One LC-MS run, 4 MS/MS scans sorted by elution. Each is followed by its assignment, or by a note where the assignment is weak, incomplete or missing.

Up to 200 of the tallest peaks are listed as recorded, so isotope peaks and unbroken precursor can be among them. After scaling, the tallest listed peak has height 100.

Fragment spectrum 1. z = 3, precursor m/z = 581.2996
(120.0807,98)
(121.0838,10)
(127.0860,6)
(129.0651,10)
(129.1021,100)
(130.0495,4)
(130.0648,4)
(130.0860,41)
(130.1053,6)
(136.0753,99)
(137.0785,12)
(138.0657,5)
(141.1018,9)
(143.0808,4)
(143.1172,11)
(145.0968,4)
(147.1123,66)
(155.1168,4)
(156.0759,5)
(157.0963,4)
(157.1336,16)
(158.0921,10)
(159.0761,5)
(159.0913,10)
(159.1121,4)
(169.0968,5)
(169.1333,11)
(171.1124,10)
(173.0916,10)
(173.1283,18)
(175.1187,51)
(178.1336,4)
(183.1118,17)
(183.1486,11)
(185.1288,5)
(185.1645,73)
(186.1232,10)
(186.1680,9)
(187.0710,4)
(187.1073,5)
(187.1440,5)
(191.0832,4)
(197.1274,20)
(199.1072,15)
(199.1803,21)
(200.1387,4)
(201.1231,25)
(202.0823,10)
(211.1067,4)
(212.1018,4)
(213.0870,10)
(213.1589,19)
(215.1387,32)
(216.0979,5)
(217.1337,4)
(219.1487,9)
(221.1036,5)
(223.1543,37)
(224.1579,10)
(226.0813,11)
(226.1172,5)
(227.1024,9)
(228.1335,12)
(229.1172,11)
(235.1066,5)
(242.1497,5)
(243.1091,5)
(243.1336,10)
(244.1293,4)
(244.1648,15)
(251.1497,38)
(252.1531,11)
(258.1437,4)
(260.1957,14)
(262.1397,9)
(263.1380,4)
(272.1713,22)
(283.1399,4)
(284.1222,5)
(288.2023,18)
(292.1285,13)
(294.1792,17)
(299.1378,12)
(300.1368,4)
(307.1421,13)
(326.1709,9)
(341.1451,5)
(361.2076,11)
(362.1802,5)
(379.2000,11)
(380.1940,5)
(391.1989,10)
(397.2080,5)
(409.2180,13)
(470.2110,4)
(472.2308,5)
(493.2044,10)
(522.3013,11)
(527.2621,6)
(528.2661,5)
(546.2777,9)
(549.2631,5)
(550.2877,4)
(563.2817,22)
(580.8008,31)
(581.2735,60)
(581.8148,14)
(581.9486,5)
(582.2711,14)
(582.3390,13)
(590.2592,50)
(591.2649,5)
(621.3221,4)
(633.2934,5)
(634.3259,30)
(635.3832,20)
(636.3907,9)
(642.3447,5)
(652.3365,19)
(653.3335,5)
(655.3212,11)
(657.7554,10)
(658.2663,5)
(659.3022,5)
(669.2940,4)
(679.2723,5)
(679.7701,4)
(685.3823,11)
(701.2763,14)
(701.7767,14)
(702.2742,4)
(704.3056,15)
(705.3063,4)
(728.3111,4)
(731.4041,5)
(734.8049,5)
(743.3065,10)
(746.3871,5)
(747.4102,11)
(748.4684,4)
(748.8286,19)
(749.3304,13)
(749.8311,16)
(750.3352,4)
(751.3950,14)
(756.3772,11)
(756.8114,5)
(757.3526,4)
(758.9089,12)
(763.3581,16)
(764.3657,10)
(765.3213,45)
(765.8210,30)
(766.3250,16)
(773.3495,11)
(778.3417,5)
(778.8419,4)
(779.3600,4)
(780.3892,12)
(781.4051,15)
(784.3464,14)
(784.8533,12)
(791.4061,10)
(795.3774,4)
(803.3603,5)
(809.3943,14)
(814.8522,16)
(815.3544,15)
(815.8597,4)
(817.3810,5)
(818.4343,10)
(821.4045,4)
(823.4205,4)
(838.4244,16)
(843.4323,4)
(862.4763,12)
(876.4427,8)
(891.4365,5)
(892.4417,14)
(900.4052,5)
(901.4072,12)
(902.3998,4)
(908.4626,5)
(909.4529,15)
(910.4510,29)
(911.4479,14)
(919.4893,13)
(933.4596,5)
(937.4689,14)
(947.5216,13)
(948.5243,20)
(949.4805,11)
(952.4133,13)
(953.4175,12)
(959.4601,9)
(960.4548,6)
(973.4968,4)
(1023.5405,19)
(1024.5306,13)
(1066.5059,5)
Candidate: VLDKDANFSVYQVDK with an M+1 precursor
Certainty: 99%
Alternatives: none close
Modifications: none | Formula: C78H121N19O26 | Matched intensity: 26%
Peak labels: [(147.1123, "y1 +K"), (262.1397, "y2 +D"), (361.2076, "y3 +V"), (652.3365, "y5 +YQ"), (751.3950, "y6 +V"), (838.4244, "y7 +S"), (821.4045, "y14^2+"), (213.1589, "b2 +VL"), (642.3447, "b6"), (756.3772, "b7 +N"), (129.1021, "y1-H2O"), (130.0860, "y1-NH3"), (244.1293, "y2-H2O"), (472.2308, "y4-NH3"), (634.3259, "y5-H2O"), (185.1645, "a2"), (391.1989, "int VYQ"), (120.0807, "F immonium"), (136.0753, "Y immonium"), (121.0838, "F immonium iso1"), (137.0785, "Y immonium iso1"), (186.1680, "a2 iso1")]

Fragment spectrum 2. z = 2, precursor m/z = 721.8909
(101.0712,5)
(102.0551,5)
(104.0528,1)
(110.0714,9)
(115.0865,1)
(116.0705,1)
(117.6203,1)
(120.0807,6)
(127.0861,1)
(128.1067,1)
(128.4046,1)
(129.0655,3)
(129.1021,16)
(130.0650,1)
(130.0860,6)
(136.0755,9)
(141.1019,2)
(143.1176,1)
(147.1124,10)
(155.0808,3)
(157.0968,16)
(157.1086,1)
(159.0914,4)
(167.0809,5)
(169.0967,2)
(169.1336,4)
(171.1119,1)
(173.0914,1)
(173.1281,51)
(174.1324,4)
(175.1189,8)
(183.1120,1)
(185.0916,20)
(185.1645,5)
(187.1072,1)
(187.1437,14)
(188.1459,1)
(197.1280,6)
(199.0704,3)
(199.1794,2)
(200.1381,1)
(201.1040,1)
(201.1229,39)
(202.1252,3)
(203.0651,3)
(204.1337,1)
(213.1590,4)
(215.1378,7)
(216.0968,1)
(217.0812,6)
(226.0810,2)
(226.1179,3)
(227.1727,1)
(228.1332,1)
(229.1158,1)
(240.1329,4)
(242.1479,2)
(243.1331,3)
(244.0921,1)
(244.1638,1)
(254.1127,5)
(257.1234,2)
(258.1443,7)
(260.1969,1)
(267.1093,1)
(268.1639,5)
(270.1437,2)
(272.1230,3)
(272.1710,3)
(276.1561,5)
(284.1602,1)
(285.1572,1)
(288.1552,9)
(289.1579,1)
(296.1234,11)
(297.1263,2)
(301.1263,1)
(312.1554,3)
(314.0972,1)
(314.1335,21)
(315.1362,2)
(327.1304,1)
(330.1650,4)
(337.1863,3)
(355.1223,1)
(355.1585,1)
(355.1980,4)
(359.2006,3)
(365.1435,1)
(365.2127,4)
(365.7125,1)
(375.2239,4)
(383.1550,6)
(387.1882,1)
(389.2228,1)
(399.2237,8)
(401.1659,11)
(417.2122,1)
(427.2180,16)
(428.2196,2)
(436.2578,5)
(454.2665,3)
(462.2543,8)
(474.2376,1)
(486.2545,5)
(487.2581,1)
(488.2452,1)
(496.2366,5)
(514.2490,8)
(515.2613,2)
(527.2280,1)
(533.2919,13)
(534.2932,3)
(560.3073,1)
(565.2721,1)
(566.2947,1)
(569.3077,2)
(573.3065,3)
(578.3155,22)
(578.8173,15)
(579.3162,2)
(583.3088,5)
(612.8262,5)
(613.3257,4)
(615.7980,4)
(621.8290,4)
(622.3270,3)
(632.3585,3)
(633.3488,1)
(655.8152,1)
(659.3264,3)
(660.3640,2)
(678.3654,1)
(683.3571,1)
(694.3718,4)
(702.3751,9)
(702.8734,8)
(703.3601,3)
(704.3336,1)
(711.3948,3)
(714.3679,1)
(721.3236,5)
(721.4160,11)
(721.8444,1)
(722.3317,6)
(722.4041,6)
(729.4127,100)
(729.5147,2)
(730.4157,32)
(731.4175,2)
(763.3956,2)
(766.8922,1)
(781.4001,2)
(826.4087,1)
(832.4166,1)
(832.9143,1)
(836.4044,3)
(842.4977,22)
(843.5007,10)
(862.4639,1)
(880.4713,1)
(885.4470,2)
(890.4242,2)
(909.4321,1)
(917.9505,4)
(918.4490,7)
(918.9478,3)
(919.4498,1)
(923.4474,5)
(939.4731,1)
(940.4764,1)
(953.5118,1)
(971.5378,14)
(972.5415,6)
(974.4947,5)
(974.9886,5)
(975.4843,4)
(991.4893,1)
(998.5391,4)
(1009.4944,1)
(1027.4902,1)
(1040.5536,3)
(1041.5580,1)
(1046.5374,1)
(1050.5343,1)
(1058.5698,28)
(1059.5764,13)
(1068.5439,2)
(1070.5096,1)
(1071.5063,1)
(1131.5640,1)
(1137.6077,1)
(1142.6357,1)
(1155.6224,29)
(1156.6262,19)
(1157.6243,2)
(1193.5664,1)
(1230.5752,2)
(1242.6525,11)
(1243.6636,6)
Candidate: SLSPSELPVASVEK
Certainty: 99%
Alternatives: none close
Modifications: none | Formula: C63H107N15O23 | Precursor error: +0.6 ppm | Matched intensity: 70% | Peptide ends: one end was not made by the enzyme
Peak labels: [(147.1124, "y1 +K"), (276.1561, "y2 +E"), (375.2239, "y3 +V"), (462.2543, "y4 +S"), (533.2919, "y5 +A"), (632.3585, "y6 +V"), (729.4127, "y7 +P"), (365.2127, "y7^2+"), (842.4977, "y8 +L"), (971.5378, "y9 +E"), (1058.5698, "y10 +S"), (1155.6224, "y11 +P"), (578.3155, "y11^2+"), (1242.6525, "y12 +S"), (621.8290, "y12^2+"), (201.1229, "b2 +SL"), (288.1552, "b3 +S"), (714.3679, "b7"), (129.1021, "y1-H2O"), (130.0860, "y1-NH3"), (258.1443, "y2-H2O"), (711.3948, "y7-H2O"), (1040.5536, "y10-H2O"), (1137.6077, "y11-H2O"), (569.3077, "y11-H2O^2+"), (612.8262, "y12-H2O^2+"), (183.1120, "b2-H2O"), (270.1437, "b3-H2O"), (1050.5343, "b11-H2O"), (173.1281, "a2"), (143.1176, "int VA-CO"), (157.0968, "int SP-CO"), (167.0809, "int SP-H2O"), (169.0967, "int SV-H2O"), (169.1336, "int PV-CO"), (171.1119, "int VA"), (185.0916, "int SP"), (187.1072, "int SV"), (197.1280, "int PV"), (199.0704, "int SE-H2O"), (215.1378, "int EL-CO"), (217.0812, "int SE"), (229.1158, "int VE"), (243.1331, "int EL"), (254.1127, "int SPS-H2O"), (268.1639, "int PVA"), (272.1230, "int SPS"), (296.1234, "int PSE-H2O"), (312.1554, "int SEL-H2O"), (314.1335, "int PSE"), (330.1650, "int SEL"), (355.1980, "int PVAS"), (387.1882, "int ASVE"), (401.1659, "int SPSE"), (427.2180, "int PSEL"), (454.2665, "int PVASV"), (583.3088, "int PVASVE"), (102.0551, "E immonium"), (174.1324, "a2 iso1"), (202.1252, "b2 iso1"), (289.1579, "b3 iso1"), (297.1263, "int PSE-H2O iso1"), (315.1362, "int PSE iso1"), (365.7125, "y7^2+ iso1"), (428.2196, "int PSEL iso1"), (534.2932, "y5 iso1"), (578.8173, "y11^2+ iso1"), (579.3162, "y11^2+ iso2"), (613.3257, "y12-H2O^2+ iso1"), (622.3270, "y12^2+ iso1"), (730.4157, "y7 iso1"), (731.4175, "y7 iso2"), (843.5007, "y8 iso1"), (972.5415, "y9 iso1"), (1041.5580, "y10-H2O iso1"), (1059.5764, "y10 iso1"), (1156.6262, "y11 iso1"), (1157.6243, "y11 iso2"), (1243.6636, "y12 iso1")]

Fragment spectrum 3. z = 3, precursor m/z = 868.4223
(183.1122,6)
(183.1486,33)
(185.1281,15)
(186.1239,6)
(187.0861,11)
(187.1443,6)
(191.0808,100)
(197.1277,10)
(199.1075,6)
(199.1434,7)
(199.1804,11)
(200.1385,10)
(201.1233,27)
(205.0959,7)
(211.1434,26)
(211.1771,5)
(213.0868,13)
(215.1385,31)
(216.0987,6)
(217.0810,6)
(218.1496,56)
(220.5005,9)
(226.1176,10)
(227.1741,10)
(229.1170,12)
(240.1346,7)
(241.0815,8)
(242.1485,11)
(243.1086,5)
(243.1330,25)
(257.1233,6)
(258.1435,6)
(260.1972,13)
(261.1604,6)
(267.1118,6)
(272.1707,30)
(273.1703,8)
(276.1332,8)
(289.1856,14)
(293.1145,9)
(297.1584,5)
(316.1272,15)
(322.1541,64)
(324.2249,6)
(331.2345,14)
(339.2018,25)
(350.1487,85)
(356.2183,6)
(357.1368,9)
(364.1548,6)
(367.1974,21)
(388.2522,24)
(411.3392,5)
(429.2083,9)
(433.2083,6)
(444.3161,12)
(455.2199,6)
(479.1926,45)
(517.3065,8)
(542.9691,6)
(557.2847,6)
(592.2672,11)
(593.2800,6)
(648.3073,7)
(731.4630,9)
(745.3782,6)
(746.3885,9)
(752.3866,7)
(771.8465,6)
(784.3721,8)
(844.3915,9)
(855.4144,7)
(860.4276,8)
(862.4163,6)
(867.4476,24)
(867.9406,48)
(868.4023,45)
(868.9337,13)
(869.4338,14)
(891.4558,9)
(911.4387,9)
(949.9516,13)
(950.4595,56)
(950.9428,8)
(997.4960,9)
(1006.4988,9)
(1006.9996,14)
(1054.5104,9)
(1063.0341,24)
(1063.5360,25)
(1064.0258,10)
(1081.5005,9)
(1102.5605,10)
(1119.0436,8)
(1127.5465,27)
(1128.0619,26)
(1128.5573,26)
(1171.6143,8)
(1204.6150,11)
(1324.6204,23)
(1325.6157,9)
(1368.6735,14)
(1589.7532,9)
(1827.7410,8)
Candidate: YWELIYEDCM(+15.99)DLIAKLPCVAAK
Certainty: 90%
Alternatives: none close
Modifications: oxidation on M10 | Formula: C119H183N25O34S3 | Precursor error: -2.7 ppm | Matched intensity: 33%
Peak labels: [(218.1496, "y2 +AK"), (289.1856, "y3 +A"), (388.2522, "y4 +V"), (746.3885, "y14^2+"), (949.9516, "y17^2+ +YED"), (1006.4988, "y18^2+ +I"), (1063.0341, "y19^2+ +L"), (1127.5465, "y20^2+ +E"), (350.1487, "b2 +YW"), (479.1926, "b3 +E"), (592.2672, "b4 +L"), (200.1385, "y2-H2O"), (201.1233, "y2-NH3"), (1589.7532, "y15-NH3"), (997.4960, "y18-H2O^2+"), (1054.5104, "y19-NH3^2+"), (1119.0436, "y20-NH3^2+"), (322.1541, "a2"), (862.4163, "precursor-H2O^3+"), (242.1485, "int VAA"), (356.2183, "int ELI"), (429.2083, "int WEL"), (1006.9996, "y18^2+ iso1"), (1063.5360, "y19^2+ iso1")]

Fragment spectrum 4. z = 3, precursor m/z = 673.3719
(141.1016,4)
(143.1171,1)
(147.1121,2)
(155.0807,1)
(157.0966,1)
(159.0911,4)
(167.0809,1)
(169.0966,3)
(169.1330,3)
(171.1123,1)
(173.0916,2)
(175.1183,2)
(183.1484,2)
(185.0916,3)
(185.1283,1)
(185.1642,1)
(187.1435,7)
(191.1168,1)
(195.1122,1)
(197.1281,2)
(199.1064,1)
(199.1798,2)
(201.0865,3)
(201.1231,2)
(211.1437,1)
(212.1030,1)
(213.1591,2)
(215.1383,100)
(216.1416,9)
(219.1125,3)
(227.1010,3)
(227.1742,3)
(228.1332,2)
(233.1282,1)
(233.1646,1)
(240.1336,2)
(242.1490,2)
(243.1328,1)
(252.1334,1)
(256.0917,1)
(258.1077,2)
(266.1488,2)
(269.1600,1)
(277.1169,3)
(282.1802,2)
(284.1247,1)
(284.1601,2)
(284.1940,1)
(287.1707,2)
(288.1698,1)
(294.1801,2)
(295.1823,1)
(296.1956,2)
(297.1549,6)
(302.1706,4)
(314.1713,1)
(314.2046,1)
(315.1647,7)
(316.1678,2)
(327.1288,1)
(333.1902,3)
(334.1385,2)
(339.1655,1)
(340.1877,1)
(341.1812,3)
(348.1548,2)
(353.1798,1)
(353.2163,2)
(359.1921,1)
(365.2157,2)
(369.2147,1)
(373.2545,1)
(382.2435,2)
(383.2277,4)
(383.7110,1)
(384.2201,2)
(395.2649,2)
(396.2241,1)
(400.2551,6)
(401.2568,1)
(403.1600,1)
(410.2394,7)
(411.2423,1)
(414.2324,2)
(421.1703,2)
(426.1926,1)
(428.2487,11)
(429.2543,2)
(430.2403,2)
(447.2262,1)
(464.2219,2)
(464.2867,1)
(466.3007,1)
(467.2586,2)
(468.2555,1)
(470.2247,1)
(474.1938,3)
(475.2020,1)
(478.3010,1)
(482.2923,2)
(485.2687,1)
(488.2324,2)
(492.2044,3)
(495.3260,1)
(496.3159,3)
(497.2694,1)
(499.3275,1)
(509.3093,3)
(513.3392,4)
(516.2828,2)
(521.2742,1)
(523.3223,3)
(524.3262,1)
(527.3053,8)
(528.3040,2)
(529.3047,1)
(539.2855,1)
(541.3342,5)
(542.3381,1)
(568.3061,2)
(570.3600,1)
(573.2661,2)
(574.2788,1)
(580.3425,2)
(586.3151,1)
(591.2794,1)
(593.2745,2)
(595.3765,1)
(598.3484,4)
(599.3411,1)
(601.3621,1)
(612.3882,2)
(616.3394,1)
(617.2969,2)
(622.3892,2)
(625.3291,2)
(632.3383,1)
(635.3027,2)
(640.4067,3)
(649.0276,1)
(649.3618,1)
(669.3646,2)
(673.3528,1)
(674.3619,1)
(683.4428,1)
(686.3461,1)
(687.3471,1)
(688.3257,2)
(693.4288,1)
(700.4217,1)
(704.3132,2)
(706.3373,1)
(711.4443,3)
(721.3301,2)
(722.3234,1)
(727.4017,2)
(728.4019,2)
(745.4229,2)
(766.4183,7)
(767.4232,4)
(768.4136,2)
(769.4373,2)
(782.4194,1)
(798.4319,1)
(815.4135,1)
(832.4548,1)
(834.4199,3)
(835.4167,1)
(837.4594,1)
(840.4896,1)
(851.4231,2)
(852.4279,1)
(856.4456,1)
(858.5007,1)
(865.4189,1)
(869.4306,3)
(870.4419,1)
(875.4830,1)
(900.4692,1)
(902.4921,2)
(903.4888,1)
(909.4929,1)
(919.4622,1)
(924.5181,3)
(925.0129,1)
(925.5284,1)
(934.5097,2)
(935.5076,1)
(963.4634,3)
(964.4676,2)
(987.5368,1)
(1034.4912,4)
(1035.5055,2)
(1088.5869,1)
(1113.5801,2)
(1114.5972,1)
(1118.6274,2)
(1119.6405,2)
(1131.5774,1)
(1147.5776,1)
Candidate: AELPLAWFGPPAPAAPPSAR with an M+2 precursor
Certainty: 40%
Alternatives: something else - 60%
Peak labels: [(175.1183, "y1 +R"), (333.1902, "y3 +SA"), (430.2403, "y4 +P"), (669.3646, "y7 +AAP"), (766.4183, "y8 +P"), (383.7110, "y8^2+"), (837.4594, "y9 +A"), (934.5097, "y10 +P"), (516.2828, "y11^2+ +P"), (1088.5869, "y12 +G"), (568.3061, "y17^3+"), (201.0865, "b2 +AE"), (314.1713, "b3 +L"), (173.0916, "a2"), (159.0911, "W immonium"), (767.4232, "y8 iso1"), (935.5076, "y10 iso1")]

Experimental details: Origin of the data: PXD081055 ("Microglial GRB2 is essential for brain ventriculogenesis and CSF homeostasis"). Species of origin: Mus musculus. The sample: material: whole brain; genotype: wild type (Grb2 fl/fl control). Protease used: trypsin. Instrument = Q Exactive Plus; fragmentation = HCD.